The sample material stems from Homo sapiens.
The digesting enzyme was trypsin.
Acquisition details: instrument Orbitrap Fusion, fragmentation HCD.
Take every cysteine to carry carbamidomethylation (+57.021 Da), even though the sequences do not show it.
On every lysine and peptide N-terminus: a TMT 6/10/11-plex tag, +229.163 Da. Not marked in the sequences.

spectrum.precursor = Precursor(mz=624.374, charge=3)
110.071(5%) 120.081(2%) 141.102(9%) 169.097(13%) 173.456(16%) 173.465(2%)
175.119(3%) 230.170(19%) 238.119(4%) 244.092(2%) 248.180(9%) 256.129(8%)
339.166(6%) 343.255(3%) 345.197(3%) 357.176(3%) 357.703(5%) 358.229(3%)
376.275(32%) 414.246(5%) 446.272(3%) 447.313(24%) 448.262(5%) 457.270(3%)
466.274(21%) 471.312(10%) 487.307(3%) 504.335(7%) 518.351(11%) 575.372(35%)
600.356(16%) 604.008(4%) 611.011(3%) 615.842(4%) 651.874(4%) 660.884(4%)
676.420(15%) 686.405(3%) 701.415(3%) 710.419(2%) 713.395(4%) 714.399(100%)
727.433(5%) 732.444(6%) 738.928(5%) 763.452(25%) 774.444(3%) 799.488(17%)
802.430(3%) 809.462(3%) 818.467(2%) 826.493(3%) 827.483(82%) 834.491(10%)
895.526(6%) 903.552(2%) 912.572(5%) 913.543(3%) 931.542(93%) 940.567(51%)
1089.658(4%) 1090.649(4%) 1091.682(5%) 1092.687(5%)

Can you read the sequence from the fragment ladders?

The precursor sits at m/z 624.374 with charge 3+, so the neutral mass is 1870.100 Da.

y ladder (C-terminus first), start = water + proton (19.018):
y1 376.275: +357.257 = K(+229.16)
y2 447.313: +71.038 = A
y3 518.351: +71.038 = A
y4 575.372: +57.021 = G
y5 676.420: +101.048 = T
y6 763.452: +87.032 = S
y7 834.491: +71.039 = A
y8 931.542: +97.051 = P
Going from the last y ion to the whole peptide (MH+): 939.57 = residues left unassigned

Series: b; read from: N-terminus; start: a proton (1.007):
b? 358.229: +357.222 = a gap that may be Q, or A + G, after taking off the terminal +229.16 (this step gives no order)
b? 471.312: +113.083 = L/I
b? 600.356: +129.044 = a gap consistent with E
b? 714.399: +114.043 = N
b? 827.483: +113.084 = L/I
b? 940.567: +113.084 = L/I

What the steps support is [357.222]L[129.044]NLLPASTGAAK; they leave the rest open. L = Leu or Ile.

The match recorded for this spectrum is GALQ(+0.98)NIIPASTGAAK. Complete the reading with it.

- (+229.16)-GA: calculated 357.222, observed 357.222
- Q(+0.98): calculated 129.043, observed 129.044
Peptide mass: 1870.093 Da (calculated).

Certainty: 90%
Other contenders: GALQN(+0.98)IIPASTGAAK (prob. 5%)
Ion assignments (first sequence):
| m/z | ion |
|---|---|
| 376.28 | y1 |
| 447.31 | y2 |
| 518.35 | y3 |
| 575.37 | y4 |
| 676.42 | y5 |
| 763.45 | y6 |
| 834.49 | y7 |
| 931.54 | y8 |
| 466.27 | y8(2+) |
| 358.23 | b2 |
| 471.31 | b3 |
| 600.36 | b4 |
| 714.40 | b5 |
| 827.48 | b6 |
| 940.57 | b7 |
| 457.27 | y8-18(2+) |
| 1090.65 | b9-18 |
| 686.41 | a5 |
| 799.49 | a6 |
| 912.57 | a7 |
| 141.10 | internal PA-28 |
| 169.10 | internal PA |
| 238.12 | internal PAS-18 |
| 244.09 | internal Q(+0.98)N |
| 256.13 | internal PAS |
| 357.18 | internal LQ(+0.98)N |
| 230.17 | whole tag |